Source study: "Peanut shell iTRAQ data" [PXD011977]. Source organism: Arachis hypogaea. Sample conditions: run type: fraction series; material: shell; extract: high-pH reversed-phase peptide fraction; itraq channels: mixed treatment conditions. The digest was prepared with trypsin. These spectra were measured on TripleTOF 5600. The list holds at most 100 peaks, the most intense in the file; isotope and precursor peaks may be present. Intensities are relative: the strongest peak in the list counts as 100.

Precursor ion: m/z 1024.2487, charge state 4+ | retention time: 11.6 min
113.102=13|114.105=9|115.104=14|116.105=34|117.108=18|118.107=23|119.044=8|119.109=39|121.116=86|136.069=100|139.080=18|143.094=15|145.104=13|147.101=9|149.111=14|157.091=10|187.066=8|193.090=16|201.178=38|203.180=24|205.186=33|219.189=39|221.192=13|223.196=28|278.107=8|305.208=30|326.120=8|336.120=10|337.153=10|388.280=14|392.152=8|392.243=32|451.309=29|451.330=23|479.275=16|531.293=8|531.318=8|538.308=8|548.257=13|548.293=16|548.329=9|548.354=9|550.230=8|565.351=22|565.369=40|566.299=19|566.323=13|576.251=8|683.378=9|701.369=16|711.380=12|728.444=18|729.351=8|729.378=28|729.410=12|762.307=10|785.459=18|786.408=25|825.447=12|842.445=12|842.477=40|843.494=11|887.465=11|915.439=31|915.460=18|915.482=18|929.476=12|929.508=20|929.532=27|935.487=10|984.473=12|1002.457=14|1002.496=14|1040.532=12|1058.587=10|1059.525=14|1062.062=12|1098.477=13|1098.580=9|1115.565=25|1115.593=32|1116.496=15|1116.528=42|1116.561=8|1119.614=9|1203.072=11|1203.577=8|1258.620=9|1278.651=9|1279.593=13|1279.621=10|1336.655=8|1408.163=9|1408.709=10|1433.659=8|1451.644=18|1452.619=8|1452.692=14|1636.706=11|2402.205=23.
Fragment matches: 121.116 tag reporter, 565.369 y2, 842.477 y5, 119.109 tag reporter, 116.105 tag reporter, 392.243 b1, 915.439 b6, 729.378 b4, 786.408 b5, 1115.565 y8, 118.107 tag reporter, 929.508 y6, 566.299 b3, 117.108 tag reporter, 1451.644 b12, 785.459 y4, 479.275 b2, 548.293 b3-H2O, 1116.496 b9, 1002.457 b7, 115.104 tag reporter, 1279.593 b10, 113.102 tag reporter, 825.447 y5-NH3, 1040.532 y7-H2O, 984.473 b7-H2O, 1062.062 y16²⁺, 1636.706 b14, 336.120 int YGD, 548.329 y2-NH3, 1408.163 y23²⁺, 114.105 tag reporter, 1278.651 y9, 538.308 a3
What it could be:
1) (itraq8)-SSSYGESGGYGDQGGYDK(itraq8)PSGGGGYGESGGYNK(itraq8) [0.99]
Modified residues: an iTRAQ 8-plex tag on the N-terminus, an iTRAQ 8-plex tag on K18 and an iTRAQ 8-plex tag on K33; Formula: C154[13C]21H257N46[15N]3O64; Explained intensity: 40%; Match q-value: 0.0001; Source protein: Abscisic stress-ripening protein (Ahy_B09g099345, A0A444XUG3); Location: 72-104; Species: Arachis hypogaea; Measured neutral mass: 4092.966 Da; Stretches of unproven order: G11-D12, Q13-G14, G15-D17, K18-G24, G26-E27, G30-Y31, N32-K33